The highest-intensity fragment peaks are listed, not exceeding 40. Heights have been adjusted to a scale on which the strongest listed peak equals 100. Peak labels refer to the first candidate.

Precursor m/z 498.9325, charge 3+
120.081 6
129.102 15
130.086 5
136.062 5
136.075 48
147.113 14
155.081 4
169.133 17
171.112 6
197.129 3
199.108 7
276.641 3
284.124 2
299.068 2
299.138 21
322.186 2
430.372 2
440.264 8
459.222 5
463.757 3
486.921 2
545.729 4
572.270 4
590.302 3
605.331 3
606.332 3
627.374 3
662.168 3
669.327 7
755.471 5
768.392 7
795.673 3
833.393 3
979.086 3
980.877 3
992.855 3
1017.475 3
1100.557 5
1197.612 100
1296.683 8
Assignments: y1 = 147.113; y4 = 572.270; y9 = 1100.557; y10 = 1197.612; y11 = 1296.683; b2 = 199.108; y1-H2O = 129.102; y1-NH3 = 130.086; y10-H2O++ = 590.302; a2 = 171.112; internal PG = 155.081; internal PV-CO = 169.133; internal PV = 197.129; internal PGE = 284.124; F immonium = 120.081; Y immonium = 136.075
Match: TPVPGETLKDFYK
Confidence: 90%
PTMs: none | Calculated monoisotopic mass: 1493.7766 Da | Share of listed intensity explained: 70% | Cleavages seen: 5 of 12 | Observed mass: 1493.776 Da | Stretches of unproven order: T1-P2, G5-K9, D10-Y12

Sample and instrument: Organism: Arabidopsis thaliana. Recorded for this sample: strain: Col-0; extract: anti-YFP co-immunoprecipitate. Proteolysis was carried out with trypsin. Tandem mass spectra were obtained on Q Exactive. Note that fragments of known charge are reported as if singly charged.